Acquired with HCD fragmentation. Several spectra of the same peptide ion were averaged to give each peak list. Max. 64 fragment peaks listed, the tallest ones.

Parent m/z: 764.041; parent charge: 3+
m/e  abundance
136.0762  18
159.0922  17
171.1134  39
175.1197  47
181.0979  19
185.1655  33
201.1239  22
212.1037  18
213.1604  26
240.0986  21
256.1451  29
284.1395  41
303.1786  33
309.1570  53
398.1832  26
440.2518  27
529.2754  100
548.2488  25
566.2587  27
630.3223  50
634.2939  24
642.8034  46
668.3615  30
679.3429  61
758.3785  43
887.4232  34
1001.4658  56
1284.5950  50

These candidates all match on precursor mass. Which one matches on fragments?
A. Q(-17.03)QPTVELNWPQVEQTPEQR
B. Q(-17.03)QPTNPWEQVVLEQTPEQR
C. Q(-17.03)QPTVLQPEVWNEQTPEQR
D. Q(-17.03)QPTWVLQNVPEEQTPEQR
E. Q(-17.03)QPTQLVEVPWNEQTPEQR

Candidate E, Q(-17.03)QPTQLVEVPWNEQTPEQR.

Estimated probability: 99%
Annotation:
m/z 159.0922: Imm-W
m/z 175.1197: y1
m/z 185.1655: LV-CO internal
m/z 212.1037: a2
m/z 213.1604: LV internal
m/z 240.0986: b2
m/z 256.1451: PW-CO internal
m/z 284.1395: PW internal
m/z 303.1786: y2
m/z 309.1570: a3
m/z 398.1832: PWN internal
m/z 440.2518: PTQL internal
m/z 529.2754: y4
m/z 548.2488: b5-H2O
m/z 566.2587: b5
m/z 630.3223: y5
m/z 634.2939: y10-NH3^2
m/z 642.8034: y10^2
m/z 668.3615: PTQLVE internal
m/z 679.3429: b6
m/z 758.3785: y6
m/z 887.4232: y7
m/z 1001.4658: y8
m/z 1284.5950: y10